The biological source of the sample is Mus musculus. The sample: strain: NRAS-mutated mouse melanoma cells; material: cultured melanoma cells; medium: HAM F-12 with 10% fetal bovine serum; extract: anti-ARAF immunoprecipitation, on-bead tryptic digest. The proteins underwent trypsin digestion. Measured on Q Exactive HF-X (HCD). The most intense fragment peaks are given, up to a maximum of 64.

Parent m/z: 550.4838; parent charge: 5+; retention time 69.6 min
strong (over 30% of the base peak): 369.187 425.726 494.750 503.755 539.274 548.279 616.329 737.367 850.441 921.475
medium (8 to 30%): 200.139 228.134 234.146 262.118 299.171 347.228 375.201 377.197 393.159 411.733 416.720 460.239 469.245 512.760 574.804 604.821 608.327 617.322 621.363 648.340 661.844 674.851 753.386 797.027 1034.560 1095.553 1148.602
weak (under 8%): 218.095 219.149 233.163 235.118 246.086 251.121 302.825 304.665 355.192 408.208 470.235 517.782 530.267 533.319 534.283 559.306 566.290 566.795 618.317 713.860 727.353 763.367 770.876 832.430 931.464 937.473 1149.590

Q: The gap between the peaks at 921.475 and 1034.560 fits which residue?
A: It works out to 113.085, which fits leucine or isoleucine (L/I) (residue mass 113.084).

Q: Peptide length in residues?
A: It contains 25 residues.

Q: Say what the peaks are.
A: 234.15 (y2 +SK), 347.23 (y3 +I), 559.31 (y5 +PD), 616.33 (y6 +G), 753.39 (y7 +H), 377.20 (y7++), 921.48 (y9 +AP), 1034.56 (y10 +I), 517.78 (y10++), 1148.60 (y11 +N), 574.80 (y11++), 648.34 (y12++ +F), 713.86 (y13++ +M), 770.88 (y14++ +N), 408.21 (b3 +NRH), 608.33 (b5 +SL), 304.67 (b5++), 737.37 (b6 +E), 369.19 (b6++), 850.44 (b7 +I), 425.73 (b7++), 937.47 (b8 +S), 469.25 (b8++), 512.76 (b9++ +S), 1095.55 (b10 +A), 548.28 (b10++), 604.82 (b11++ +L), 661.84 (b12++ +N), 566.29 (y11-NH3++), 416.72 (b7-H2O++), 460.24 (b8-H2O++), 503.76 (b9-H2O++), 539.27 (b10-H2O++), 200.14 (int. LN-CO), 228.13 (int. LN), 235.12 (int. PH), 262.12 (int. FN), 299.17 (int. ALN), 375.20 (int. FNI), 393.16 (int. NMF), 566.80 (y11-NH3++ iso1)

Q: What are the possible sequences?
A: {"NRHSLEISSALNMFNIAPHGPDISK": "99%"}